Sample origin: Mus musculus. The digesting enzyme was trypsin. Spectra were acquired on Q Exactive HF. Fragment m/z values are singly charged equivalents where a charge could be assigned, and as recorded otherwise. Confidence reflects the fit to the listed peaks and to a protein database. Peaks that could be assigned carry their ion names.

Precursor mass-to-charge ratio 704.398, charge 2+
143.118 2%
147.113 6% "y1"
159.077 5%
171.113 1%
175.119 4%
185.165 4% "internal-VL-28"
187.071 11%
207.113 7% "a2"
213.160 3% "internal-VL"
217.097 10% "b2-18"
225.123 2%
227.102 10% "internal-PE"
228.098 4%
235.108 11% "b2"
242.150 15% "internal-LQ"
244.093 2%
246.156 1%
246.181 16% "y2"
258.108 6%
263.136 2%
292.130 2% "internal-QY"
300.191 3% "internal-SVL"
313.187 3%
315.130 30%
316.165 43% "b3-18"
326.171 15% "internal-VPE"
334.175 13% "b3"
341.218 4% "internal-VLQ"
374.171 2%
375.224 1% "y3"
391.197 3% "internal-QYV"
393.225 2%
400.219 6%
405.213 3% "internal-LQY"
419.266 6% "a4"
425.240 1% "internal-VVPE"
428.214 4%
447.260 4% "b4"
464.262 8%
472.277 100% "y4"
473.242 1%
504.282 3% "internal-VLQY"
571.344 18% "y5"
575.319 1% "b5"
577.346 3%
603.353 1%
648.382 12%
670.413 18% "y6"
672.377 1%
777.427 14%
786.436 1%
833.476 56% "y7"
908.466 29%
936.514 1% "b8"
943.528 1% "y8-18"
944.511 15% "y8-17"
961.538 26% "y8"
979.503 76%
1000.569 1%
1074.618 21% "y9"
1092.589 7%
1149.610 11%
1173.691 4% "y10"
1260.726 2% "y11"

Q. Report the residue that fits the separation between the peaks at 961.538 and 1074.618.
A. The peaks are 113.080 apart, matching leucine or isoleucine (L/I) with residue mass 113.084.

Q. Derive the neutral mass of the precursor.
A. That works out to 1406.781 Da: (m/z − 1.00728) × 2.

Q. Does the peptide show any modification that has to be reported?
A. No, none to report.

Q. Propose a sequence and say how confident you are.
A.
- FSVLQYVVPEVK - firm, 99%

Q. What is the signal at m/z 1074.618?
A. The peak at m/z 1074.618 belongs to y9, i.e. the last 9 residues (LQYVVPEVK), charge 1+.

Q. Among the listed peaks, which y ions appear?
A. y1, y2, y3, y4, y5, y6, y7, y8, y9, y10 and y11.

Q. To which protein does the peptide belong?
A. Eukaryotic translation initiation factor 3 subunit A (Eif3a, P23116), residues 377 to 388.